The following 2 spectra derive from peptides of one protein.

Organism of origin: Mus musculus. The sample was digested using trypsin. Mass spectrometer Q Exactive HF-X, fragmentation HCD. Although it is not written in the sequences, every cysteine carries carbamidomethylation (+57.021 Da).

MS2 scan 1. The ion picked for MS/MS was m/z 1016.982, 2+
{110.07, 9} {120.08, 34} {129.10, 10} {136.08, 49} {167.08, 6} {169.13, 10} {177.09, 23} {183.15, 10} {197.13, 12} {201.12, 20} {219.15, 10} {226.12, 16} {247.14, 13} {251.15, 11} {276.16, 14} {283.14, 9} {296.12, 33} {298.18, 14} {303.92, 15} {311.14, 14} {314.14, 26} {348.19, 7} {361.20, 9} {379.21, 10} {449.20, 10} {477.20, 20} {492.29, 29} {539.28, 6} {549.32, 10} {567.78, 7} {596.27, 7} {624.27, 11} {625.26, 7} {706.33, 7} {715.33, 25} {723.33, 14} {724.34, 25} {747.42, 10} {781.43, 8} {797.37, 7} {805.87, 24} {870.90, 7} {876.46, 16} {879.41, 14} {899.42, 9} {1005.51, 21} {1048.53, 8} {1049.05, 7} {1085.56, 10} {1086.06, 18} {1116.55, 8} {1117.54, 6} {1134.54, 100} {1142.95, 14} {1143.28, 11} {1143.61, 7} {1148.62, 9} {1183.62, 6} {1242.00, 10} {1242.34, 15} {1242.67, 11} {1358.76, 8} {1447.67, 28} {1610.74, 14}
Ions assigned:
  177.09 y2 +TG
  276.16 y3 +V
  715.33 y6 +EYF
  899.42 y8 +PS
  251.15 b2 +HI
  379.21 b3 +Q
  492.29 b4 +I
  549.32 b5 +G
  747.42 b7 +PT
  876.46 b8 +E
  1005.51 b9 +E
  1134.54 b10 +E
  567.78 b10^2
  1447.67 b13 +PSE
  724.34 b13^2
  1610.74 b14 +Y
  805.87 b14^2
  879.41 b15^2 +F
  361.20 b3-H2O
  797.37 b14-NH3^2
  870.90 b15-NH3^2
  201.12 internal-VT
  219.15 internal-FV-CO
  247.14 internal-FV
  283.14 internal-YF-CO
  296.12 internal-EPS-H2O
  311.14 internal-YF
  314.14 internal-EPS
  348.19 internal-FVT
  477.20 internal-PSEY
  624.27 internal-PSEYF
  723.33 internal-PSEYFV
  110.07 H immonium
  120.08 F immonium
  136.08 Y immonium
Best hit: HIQIGPTEEEPSEYFVTG, 99%

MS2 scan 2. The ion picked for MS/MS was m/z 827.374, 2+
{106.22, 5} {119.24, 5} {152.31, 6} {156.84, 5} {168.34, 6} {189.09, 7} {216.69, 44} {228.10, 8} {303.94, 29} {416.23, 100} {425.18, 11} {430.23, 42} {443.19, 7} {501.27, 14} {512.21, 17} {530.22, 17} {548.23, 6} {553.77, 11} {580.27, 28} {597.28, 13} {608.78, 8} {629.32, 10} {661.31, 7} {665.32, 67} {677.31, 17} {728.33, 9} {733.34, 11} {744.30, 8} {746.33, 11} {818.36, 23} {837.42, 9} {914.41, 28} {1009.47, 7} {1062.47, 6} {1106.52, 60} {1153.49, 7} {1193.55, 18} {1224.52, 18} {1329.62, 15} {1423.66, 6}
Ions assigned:
  430.23 y4
  501.27 y5 +A
  629.32 y6 +Q
  837.42 y8 +AH
  1009.47 y10 +GD
  1106.52 y11 +P
  553.77 y11^2
  1193.55 y12 +S
  597.28 y12^2
  661.31 y14^2 +GA
  733.34 y16^2 +GS
  189.09 b2 +ST
  548.23 b7
  1153.49 b13
  1224.52 b14 +A
  228.10 b3-H2O
  443.19 b6-H2O
  530.22 b7-H2O
  818.36 p-H2O^2
Best hit: STGSGASPGDAHQAPGEK, 99%

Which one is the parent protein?
Synemin (Synm, Q70IV5).